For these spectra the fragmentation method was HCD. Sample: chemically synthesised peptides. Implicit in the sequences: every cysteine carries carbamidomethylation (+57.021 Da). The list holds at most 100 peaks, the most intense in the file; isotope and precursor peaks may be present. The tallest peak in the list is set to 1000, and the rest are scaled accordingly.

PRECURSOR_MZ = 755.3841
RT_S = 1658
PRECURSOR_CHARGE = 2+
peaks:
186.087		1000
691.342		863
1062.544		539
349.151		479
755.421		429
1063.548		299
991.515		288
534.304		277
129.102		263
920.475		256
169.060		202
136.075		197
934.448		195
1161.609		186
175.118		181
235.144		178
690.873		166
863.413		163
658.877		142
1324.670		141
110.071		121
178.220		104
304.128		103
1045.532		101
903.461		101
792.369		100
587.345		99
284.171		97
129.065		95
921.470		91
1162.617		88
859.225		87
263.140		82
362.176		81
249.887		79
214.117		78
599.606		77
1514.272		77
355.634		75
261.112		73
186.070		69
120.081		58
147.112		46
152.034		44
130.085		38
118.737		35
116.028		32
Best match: GQYVAAGFERFHK (confidence 0.99)
Modified residues: none
Calculated mass: 1508.7524 Da
Explained intensity: 58%
Neutral mass: 1508.754 Da
Order not fixed by the main ion series: G1-Q2, G7-E9, R10-F11
Explained peaks:
186.09,b2
1062.54,y9
349.15,b3
1063.55,y9 iso1
991.52,y8
129.10,y1-H2O
920.48,y7
169.06,b2-NH3
136.08,imm(Y)
1161.61,y10
235.14,internal YV-CO
1324.67,y11
110.07,imm(H)
1045.53,y9-NH3
903.46,y7-NH3
587.35,y4
284.17,y2
129.07,internal AG
1162.62,y10 iso1
263.14,internal YV
120.08,imm(F)
147.11,y1
130.09,y1-NH3